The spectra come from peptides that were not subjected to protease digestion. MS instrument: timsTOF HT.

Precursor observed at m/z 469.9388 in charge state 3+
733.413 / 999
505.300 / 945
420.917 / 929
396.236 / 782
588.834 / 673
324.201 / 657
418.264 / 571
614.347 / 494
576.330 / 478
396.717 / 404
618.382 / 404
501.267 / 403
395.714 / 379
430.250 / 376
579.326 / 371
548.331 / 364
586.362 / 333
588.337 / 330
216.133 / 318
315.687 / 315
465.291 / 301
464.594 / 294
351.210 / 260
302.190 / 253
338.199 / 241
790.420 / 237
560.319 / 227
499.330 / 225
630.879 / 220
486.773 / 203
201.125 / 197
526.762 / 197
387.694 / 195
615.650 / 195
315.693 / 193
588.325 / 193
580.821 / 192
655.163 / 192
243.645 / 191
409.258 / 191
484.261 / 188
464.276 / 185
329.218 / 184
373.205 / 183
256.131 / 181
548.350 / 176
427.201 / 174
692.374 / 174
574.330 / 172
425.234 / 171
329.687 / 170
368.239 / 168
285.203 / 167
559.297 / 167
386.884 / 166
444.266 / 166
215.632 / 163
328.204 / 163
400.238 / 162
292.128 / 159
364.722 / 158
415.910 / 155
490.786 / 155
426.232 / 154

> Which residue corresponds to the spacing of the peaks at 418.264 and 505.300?
The match is serine (S): gap 87.036, residue mass 87.032.

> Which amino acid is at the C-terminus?
T = threonine.

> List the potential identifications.
RKYQVDLSKGLT - 99%

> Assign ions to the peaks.
418.264 is y(4) | 505.300 is y(5) | 618.382 is y(6) | 733.413 is y(7) | 285.203 is b(2) | 576.330 is b(4) | 338.199 is b(5)++ | 790.420 is b(6) | 395.714 is b(6)++ | 588.325 is b(10)++ | 201.125 is y(4)-NH3++ | 430.250 is b(3)-H2O | 215.632 is b(3)-H2O++ | 559.297 is b(4)-NH3 | 329.687 is b(5)-NH3++ | 486.773 is b(8)-H2O++ | 579.326 is b(10)-H2O++ | 548.331 is a(4) | 329.218 is int LSK

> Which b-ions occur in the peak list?
b2, b4, b5, b6 and b10.

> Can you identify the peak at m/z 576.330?
At m/z 576.330: b(4), corresponding to the first 4 residues (RKYQ), charge 1+.

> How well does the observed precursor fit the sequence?
Calculated m/z 469.9367 implies an error of +4.5 ppm.

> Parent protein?
Sodium/potassium-transporting ATPase subunit alpha-2 (Atp1a2, Q6PIE5), residues 51 to 62.